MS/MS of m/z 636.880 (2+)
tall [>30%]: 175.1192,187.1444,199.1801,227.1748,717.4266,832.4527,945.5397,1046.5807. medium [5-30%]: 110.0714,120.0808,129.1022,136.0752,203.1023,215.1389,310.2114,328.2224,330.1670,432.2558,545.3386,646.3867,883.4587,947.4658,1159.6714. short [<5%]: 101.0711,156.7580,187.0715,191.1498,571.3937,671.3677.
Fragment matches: {"y1": 175.1192, "internal DA": 187.0715, "internal LT-CO": 187.1444, "a2": 199.1801, "internal LT": 215.1389, "b2": 227.1748, "b3-H2O": 310.2114, "b3": 328.2224, "internal TLD": 330.1670, "y3": 432.2558, "y4": 545.3386, "y5": 646.3867, "y6": 717.4266, "y7": 832.4527, "y8": 945.5397, "y9": 1046.5807, "y10": 1159.6714}
Proposed sequence: ILTLDATLKER
Probability correct: 0.99
Formula: C56H101N15O18; Backbone bonds with an ion: 9 of 10; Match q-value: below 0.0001; Source protein: Chaperone protein ClpB (clpB_1, A0A4Y4B7Q1); Residues: 567-577

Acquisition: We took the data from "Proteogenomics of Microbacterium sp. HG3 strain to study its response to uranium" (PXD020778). Organism of origin: Microbacterium sp. The sample: strain: HG3. Proteins were proteolysed with trypsin. Measurements were performed with Q Exactive HF as the instrument.